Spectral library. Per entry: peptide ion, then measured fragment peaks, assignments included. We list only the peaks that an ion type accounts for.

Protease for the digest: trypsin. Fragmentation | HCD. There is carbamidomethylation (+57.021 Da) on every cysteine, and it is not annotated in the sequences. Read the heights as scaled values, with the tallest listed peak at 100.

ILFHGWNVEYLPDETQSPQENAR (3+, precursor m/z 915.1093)
175.119 5 y1
185.092 3 internal SP
213.087 11 internal PD
230.113 2 internal TQ
246.156 3 y2
342.129 16 internal PDE
357.680 7 y6²⁺
360.199 7 y3
401.196 2 y7²⁺
443.177 8 internal PDET
484.261 3 b8²⁺
489.241 5 y4
511.302 4 b4
548.782 8 b9²⁺
568.324 3 b5
571.235 8 internal PDETQ
617.300 3 y5
621.801 2 b10-NH3²⁺
630.313 4 b10²⁺
658.267 5 internal PDETQS
677.305 9 y12-H2O²⁺
686.310 30 y12²⁺
697.324 2 y6-NH3
714.352 60 y6
726.408 3 a6
742.853 5 y13²⁺
754.403 6 b6
783.373 2 y7-H2O
801.384 58 y7
868.445 15 b7
911.431 3 y8-H2O
912.419 5 y8-NH3
929.442 25 y8
939.519 3 a8
967.513 22 b8
1030.490 23 y9
1068.559 2 a9
1069.559 2 a9+i
1079.535 2 b9-NH3
1096.556 54 b9
1141.523 4 y10-H2O
1159.532 14 y10
1185.545 7 y20²⁺
1231.623 9 a10
1242.597 2 b10-NH3
1243.603 2 b10-NH3+i
1259.618 59 b10
1274.559 13 y11
1344.707 5 a11
1345.711 6 a11+i
1353.600 9 y12-H2O
1354.594 9 y12-NH3
1371.611 100 y12
1372.706 37 b11
1484.694 5 y13
1584.778 2 b13
Confidence: confident, 99%